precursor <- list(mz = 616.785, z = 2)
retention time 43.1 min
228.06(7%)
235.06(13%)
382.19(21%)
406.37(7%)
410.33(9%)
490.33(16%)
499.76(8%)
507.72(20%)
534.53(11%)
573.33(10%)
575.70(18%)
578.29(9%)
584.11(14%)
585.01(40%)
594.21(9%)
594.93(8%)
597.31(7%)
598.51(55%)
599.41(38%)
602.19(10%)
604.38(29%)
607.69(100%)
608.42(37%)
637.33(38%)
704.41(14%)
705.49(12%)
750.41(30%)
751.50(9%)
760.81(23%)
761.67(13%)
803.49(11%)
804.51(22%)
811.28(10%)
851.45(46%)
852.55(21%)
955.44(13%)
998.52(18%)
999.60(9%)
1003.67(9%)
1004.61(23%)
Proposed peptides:
* M(+15.99)SFTIM(+15.99)ESVR - almost certain, 99%
Chemical formula: C51H85N13O18S2
Calculated mass: 1231.5577 Da
Precursor neutral mass: 1231.555 Da
Residues the ladder does not order: M1-S2, E7-R10
Peak annotations: b2 235.06 | b3 382.19 | y4 490.33 | y8 2+ 499.76 | b5-H2O 578.29 | prec-H2O 2+ 607.69 | y5 637.33 | y6 750.41 | y6 isotope 751.50 | y7 851.45 | y7 isotope 852.55 | y8 998.52 | y8 isotope 999.60

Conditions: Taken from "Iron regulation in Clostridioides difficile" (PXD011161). The sample was obtained from Clostridioides difficile 050-P50-2011. Recorded for this sample: material: cells (cytoplasmic proteome); genotype: wild type; treatment: high iron; dose: 15 µM iron; time: exponential growth phase; medium: Clostridium difficile minimal medium (CDMM). Protease used: trypsin. Instrument used: LTQ Orbitrap Elite. Fragmentation used: CID. Fragment m/z values are accurate only to about 0.5.